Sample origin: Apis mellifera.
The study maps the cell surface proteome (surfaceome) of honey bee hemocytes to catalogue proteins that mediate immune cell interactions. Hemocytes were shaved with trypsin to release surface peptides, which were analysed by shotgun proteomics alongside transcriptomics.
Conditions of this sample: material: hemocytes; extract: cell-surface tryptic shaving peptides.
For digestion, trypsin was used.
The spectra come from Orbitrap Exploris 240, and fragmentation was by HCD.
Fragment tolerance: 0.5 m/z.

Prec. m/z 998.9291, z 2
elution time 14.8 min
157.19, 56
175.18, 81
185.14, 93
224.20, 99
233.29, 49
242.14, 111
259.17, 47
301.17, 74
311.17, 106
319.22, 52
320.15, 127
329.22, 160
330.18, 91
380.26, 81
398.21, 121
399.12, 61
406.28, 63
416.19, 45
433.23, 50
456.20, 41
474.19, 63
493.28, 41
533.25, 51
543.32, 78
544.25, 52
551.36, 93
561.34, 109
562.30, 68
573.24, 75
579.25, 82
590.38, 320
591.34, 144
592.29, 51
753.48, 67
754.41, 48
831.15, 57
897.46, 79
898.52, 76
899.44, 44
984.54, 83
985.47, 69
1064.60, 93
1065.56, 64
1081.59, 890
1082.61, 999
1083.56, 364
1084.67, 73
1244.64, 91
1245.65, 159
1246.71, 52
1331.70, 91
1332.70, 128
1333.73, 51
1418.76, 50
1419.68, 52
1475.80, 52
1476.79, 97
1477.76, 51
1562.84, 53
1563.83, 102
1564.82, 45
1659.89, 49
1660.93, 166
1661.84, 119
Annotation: b2 or y1 at 175.18, y3-H2O at 301.17, y3 at 319.22, b3-H2O at 320.15, y4 at 406.28, y5 at 493.28, a6 at 551.36, b6-H2O at 561.34, b6 at 579.25, y6 at 590.38, y6 M+1 at 591.34, y9 at 897.46, y10 at 984.54, y11-NH3 at 1064.60, y11-NH3 M+1 at 1065.56, y11 at 1081.59, b11-H2O at 1082.61, b11-H2O M+1 at 1083.56, y12 at 1244.64, y13 at 1331.70, y14 at 1418.76, y14 M+1 at 1419.68, y15 at 1475.80, a15 at 1476.79, y16 at 1562.84, a16 at 1563.83, y17 at 1659.89
Candidate sequences:
#1 SSYPSGSSYPSGSYPSSGSR	very strong, 99%
PTMs: none
Molecular formula: C84H121N23O34
Monoisotopic mass: 1995.8446 Da
Intensity explained: 61%
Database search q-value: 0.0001
Taxon: Apis mellifera
Residues whose order the peaks leave open: S1-Y3, G12-Y14, G18-R20